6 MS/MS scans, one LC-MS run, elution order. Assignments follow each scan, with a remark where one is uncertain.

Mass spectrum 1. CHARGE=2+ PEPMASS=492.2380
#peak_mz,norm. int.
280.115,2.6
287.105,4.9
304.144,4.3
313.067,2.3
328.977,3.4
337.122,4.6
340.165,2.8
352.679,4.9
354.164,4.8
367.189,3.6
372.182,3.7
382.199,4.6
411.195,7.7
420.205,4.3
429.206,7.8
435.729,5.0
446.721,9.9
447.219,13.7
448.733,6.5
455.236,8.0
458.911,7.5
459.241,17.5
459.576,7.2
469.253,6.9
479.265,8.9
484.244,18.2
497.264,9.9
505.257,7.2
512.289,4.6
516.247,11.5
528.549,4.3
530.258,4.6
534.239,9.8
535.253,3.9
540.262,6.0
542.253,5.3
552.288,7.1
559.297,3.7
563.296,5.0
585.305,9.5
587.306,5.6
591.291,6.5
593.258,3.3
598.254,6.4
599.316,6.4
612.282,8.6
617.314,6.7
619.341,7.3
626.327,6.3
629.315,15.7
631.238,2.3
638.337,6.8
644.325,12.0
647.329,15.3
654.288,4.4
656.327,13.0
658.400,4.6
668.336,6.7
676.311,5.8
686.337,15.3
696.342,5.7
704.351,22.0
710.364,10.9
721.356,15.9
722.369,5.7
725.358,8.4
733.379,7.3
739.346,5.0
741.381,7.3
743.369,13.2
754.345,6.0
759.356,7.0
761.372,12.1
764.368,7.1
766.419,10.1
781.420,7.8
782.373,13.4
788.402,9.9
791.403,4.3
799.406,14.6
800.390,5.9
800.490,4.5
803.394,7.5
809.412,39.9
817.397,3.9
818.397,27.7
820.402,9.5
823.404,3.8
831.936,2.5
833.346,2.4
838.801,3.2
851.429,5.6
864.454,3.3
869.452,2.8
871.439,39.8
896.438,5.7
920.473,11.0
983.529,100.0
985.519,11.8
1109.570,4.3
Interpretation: SSSKGSLGGGF, probability 0.99
Species: Homo sapiens
Observed mass: 982.461 Da
Peaks accounted for: 352.679: b8(2+), 372.182: b4-H2O, 429.206: b5-H2O, 447.219: b5, 448.733: y10(2+), 516.247: b6-H2O, 534.239: b6, 619.341: a7, 629.315: b7-H2O, 647.329: b7, 686.337: b8-H2O, 704.351: b8, 722.369: y8, 733.379: a9, 743.369: b9-H2O, 761.372: b9, 791.403: y9-H2O, 800.390: b10-H2O, 809.412: y9, 818.397: b10, 896.438: y10

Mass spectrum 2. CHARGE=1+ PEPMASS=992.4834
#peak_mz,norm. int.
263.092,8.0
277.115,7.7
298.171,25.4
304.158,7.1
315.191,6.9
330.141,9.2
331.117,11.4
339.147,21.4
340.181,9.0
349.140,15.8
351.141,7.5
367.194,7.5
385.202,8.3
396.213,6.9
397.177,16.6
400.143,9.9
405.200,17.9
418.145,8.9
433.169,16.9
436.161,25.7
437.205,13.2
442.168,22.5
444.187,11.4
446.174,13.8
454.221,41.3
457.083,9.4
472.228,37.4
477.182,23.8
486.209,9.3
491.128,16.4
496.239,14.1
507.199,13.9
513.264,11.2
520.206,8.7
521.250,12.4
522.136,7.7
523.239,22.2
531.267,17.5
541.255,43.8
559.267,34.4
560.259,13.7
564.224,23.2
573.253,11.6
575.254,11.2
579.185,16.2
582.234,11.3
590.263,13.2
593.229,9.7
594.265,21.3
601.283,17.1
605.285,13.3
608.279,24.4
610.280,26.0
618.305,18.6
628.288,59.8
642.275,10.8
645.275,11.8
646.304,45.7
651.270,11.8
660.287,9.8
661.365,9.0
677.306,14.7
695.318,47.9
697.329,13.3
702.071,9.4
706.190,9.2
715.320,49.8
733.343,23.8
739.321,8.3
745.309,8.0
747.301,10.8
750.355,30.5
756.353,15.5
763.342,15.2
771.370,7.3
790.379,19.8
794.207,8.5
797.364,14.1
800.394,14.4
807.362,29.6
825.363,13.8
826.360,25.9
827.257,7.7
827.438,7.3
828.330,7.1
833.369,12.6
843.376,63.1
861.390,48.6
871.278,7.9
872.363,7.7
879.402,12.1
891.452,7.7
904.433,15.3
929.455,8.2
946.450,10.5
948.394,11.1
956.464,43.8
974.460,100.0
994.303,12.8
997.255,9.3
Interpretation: SPISSSSSQL, probability 0.95
Species: Homo sapiens
Observed mass: 991.476 Da
Peaks accounted for: 298.171: b3, 385.202: b4, 454.221: b5-H2O, 472.228: b5, 521.250: y5, 531.267: a6, 541.255: b6-H2O, 559.267: b6, 590.263: y6-H2O, 608.279: y6, 618.305: a7, 628.288: b7-H2O, 646.304: b7, 677.306: y7-H2O, 695.318: y7, 715.320: b8-H2O, 733.343: b8, 790.379: y8-H2O, 843.376: b9-H2O, 861.390: b9, 974.460: precursor-H2O

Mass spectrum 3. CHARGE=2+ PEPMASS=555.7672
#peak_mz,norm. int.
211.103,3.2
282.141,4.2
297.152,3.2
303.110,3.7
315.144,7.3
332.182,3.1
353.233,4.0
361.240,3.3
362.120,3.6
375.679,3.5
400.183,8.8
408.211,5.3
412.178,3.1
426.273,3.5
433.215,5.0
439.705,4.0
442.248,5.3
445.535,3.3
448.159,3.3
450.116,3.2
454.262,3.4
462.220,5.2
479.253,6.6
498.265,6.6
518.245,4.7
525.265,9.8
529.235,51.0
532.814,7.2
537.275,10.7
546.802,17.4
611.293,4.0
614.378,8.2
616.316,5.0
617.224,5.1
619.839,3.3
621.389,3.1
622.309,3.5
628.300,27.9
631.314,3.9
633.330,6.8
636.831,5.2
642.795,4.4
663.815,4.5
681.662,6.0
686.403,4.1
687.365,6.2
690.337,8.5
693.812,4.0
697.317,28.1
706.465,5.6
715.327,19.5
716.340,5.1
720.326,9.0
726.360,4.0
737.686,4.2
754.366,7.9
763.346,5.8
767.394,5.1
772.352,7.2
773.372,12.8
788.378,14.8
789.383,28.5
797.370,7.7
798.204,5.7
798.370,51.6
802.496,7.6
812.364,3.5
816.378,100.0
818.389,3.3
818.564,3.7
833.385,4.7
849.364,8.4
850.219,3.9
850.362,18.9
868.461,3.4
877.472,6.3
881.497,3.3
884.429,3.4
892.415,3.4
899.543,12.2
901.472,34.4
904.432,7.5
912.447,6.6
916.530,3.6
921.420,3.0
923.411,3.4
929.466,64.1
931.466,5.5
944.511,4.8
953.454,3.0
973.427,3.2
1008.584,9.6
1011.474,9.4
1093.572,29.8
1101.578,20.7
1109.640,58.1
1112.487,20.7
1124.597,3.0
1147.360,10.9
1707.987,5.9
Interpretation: RENEVSTLY, probability 0.90
Species: Homo sapiens
Observed mass: 1109.520 Da
Peaks accounted for: 400.183: b3, 529.235: b4, 611.293: b5-NH3, 628.300: b5, 697.317: b6-H2O, 715.327: b6, 716.340: b6 iso1, 788.378: a7, 798.370: b7-H2O, 816.378: b7, 901.472: a8, 912.447: b8-NH3, 929.466: b8

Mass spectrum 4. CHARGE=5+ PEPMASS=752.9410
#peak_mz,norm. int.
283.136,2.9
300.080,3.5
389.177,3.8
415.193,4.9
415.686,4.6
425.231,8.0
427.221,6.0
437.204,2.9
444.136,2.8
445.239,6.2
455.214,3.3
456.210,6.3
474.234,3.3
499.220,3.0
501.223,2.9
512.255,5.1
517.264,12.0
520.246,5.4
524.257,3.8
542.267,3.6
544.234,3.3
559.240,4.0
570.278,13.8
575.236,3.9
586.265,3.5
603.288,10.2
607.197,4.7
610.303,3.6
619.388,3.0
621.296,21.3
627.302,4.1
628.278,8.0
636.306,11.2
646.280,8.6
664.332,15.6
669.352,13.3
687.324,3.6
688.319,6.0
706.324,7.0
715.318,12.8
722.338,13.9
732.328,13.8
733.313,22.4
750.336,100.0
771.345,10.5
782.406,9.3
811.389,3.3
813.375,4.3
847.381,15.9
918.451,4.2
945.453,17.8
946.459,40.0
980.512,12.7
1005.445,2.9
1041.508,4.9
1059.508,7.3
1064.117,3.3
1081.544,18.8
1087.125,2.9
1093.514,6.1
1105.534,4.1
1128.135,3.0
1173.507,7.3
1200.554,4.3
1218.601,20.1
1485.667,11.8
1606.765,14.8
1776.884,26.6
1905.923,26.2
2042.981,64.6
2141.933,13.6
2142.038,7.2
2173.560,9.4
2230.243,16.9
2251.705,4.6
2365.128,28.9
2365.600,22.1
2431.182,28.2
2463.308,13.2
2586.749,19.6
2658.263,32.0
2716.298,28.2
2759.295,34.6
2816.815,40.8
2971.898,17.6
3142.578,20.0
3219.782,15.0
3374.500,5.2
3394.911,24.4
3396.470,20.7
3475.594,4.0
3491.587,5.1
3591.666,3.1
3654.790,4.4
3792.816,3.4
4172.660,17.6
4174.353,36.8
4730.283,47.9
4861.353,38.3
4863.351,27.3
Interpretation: unknown
Observed mass: 3759.669 Da

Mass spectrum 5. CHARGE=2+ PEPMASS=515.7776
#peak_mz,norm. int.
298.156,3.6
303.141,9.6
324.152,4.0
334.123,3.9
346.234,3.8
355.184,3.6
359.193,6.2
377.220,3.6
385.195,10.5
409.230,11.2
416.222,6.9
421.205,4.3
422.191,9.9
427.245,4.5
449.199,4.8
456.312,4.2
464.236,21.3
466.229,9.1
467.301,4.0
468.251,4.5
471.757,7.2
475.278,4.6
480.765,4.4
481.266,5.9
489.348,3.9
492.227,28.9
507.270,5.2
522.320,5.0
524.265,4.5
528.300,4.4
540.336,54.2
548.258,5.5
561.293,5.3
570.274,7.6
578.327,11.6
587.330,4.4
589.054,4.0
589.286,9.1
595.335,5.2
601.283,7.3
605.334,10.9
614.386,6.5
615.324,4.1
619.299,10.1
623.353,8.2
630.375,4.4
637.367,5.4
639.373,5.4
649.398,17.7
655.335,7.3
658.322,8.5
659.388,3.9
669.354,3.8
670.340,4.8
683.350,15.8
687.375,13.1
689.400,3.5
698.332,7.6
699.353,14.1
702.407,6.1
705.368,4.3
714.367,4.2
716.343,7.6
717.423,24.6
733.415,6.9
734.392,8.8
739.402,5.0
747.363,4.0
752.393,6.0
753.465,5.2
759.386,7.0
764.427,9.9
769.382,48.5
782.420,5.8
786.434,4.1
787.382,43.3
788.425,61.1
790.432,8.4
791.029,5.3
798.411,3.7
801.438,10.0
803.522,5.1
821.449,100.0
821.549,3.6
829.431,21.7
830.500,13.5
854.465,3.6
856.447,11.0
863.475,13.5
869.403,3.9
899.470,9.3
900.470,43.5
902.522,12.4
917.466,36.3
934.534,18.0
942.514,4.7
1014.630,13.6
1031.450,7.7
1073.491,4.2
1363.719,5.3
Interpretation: IETGTLLHF, probability 0.90
Species: Homo sapiens
Observed mass: 1029.541 Da
Peaks accounted for: 303.141: y2, 416.222: y3, 507.270: precursor-NH3(2+), 587.330: a6, 615.324: b6, 669.354: y6-H2O, 687.375: y6, 788.425: y7, 899.470: y8-H2O, 917.466: y8

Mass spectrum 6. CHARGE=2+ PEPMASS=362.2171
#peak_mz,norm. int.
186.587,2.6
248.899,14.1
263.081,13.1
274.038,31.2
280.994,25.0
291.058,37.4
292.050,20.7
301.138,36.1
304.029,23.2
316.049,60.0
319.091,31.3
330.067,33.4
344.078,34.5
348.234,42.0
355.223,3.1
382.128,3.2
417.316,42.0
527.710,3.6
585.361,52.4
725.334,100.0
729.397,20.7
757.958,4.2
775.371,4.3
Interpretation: none found
Observed mass: 722.420 Da

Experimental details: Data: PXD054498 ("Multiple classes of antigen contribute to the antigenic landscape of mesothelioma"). The sample was obtained from Homo sapiens. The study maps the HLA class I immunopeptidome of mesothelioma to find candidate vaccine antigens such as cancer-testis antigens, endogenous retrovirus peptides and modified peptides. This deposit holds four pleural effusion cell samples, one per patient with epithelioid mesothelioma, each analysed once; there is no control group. Conditions of this sample: material: pleural effusion cells; clinical group: epithelioid malignant pleural mesothelioma; extract: HLA class I peptides (W6/32 immunoprecipitation). No protease step here; the peptides were measured undigested. Measurements were performed with Bruker Daltonics timsTOF series as the instrument.